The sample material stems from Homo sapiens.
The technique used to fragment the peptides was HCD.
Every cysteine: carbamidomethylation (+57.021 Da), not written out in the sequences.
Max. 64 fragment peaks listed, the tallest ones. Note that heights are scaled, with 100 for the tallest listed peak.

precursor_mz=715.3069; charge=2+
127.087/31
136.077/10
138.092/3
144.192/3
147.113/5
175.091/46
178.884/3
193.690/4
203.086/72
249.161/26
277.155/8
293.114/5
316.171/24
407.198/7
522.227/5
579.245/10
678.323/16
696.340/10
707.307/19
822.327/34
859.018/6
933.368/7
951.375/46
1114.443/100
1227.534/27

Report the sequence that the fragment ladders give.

Precursor at m/z 715.3069 and 2+, hence neutral mass 1428.599 Da.

y ladder as read from the C-terminus, with water plus a proton (19.018) as the base:
y1 147.113: +128.095 = K
y3 407.198: +260.085 = a gap that may be E + M (this step gives no order)
y4 522.227: +115.029 = D
y5 579.245: +57.018 = G
y6 707.307: +128.062 = Q
y7 822.327: +115.020 = D
y8 951.375: +129.048 = E
y9 1114.443: +163.068 = Y
y10 1227.534: +113.091 = L/I
Step from the final y ion to the whole peptide (MH+): 202.07 = a gap that may be A + M, or D + S (this step gives no order)

We read the b series from the N-terminus, starting from a proton (1.007):
b2 203.086: +202.079 = a gap that may be A + M, or D + S, or T + T (this step gives no order)
b3 316.171: +113.085 = L/I

From these steps alone: [gap 202.079]LYEDQGD[gap 260.085]K. L = Leu or Ile.

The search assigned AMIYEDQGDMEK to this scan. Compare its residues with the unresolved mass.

- AM: calculated 202.078, observed 202.079
- ME: calculated 260.083, observed 260.085
Calculated mass 1428.590 Da; observed 1428.599 Da.

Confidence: 0.99
Labelled peaks:
136.077  Imm-Y
147.113  y1
175.091  a2
203.086  b2
249.161  IY-CO internal
277.155  IY internal
293.114  YE internal
316.171  b3
407.198  y3
522.227  y4
579.245  y5
707.307  y6
822.327  y7
933.368  y8-H2O
951.375  y8
1114.443  y9
1227.534  y10